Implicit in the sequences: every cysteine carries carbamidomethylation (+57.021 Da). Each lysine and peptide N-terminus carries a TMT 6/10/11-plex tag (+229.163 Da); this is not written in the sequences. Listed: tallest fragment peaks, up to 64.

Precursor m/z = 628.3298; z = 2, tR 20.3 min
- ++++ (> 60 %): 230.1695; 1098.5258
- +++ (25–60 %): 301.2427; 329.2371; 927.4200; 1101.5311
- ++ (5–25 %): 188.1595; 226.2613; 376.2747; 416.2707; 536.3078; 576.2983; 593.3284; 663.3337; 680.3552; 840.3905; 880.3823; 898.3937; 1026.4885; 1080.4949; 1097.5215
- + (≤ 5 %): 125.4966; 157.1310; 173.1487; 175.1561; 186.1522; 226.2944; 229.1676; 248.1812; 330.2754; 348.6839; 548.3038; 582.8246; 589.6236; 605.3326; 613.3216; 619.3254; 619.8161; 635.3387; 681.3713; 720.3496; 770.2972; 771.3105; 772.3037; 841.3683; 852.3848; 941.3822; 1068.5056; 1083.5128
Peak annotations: y1 376.2747 | y2 536.3078 | y3 593.3284 | y4 680.3552 | y5 840.3905 | y6 927.4200 | b1 329.2371 | b2 416.2707 | b3 576.2983 | b4 663.3337 | b5 720.3496 | b6 880.3823 | a1 301.2427 | a3 548.3038 | a4 635.3387 | a6 852.3848 | precursor-H2O++ 619.3254 | precursor-NH3++ 619.8161 | whole tag 230.1695
Likeliest peptide: VSCSGCK
Match confidence: 0.99
Could also be: none
Modifications: only the fixed ones
Chemical formula: C45[13C]8H92N12[15N]2O16S2
Theoretical neutral mass: 1254.6466 Da
Intensity explained: 56%
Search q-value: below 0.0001
Protein: Zinc finger MYM-type protein 4 (ZMYM4, Q5VZL5)
Location: 339-345
Stretches of unproven order: none

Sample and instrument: This one is from Homo sapiens. The sample: strain: SaOS-2; material: osteosarcoma cells; tmt mix: MST4 overexpression and empty vector control, three replicates each. Protease: trypsin. Peptides were fragmented with HCD and the spectra were recorded on Orbitrap Fusion.